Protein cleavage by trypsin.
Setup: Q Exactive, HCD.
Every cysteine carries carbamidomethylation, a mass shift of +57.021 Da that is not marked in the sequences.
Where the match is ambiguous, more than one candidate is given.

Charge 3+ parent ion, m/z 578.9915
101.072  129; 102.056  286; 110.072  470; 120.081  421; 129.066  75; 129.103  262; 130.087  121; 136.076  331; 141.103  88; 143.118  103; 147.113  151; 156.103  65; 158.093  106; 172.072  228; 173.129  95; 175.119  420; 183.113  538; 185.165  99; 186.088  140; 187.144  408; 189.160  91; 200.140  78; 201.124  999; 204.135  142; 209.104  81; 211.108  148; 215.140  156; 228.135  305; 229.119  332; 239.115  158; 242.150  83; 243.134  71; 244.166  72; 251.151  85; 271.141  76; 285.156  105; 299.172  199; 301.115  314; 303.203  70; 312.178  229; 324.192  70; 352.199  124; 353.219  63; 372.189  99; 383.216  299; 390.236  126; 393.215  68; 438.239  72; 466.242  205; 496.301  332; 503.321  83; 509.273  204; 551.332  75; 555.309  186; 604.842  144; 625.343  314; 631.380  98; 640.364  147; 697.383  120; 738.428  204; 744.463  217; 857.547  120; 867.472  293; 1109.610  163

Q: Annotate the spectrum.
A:
a1 102.06
imm(H) 110.07
y1-17 158.09
y1 175.12
internal NA 186.09
internal LN-28 200.14
a2 201.12
internal AH 209.10
b2-18 211.11
internal EL-28 215.14
internal LN 228.14
b2 229.12
internal EL 243.13
internal NAV 285.16
internal LNA 299.17
y2 312.18
b3-18 324.19
internal K(+114.04)E 372.19
y3 383.22
b4-18 438.24
y4 496.30
b5-18 509.27
y8(2+) 555.31
y9(2+) 604.84
y5 625.34
y10(2+) 640.36
y11(2+) 697.38
y6 738.43
y7 867.47
y8 1109.61

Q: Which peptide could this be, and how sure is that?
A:
* EVLNAVK(+114.04)ELELAHR (0.99)

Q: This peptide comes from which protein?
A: RNA polymerase-associated protein CTR9 homolog (CTR9, Q6PD62), residues 778 to 791.

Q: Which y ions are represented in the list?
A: y1, y2, y3, y4, y5, y6, y7, y8, y9, y10 and y11.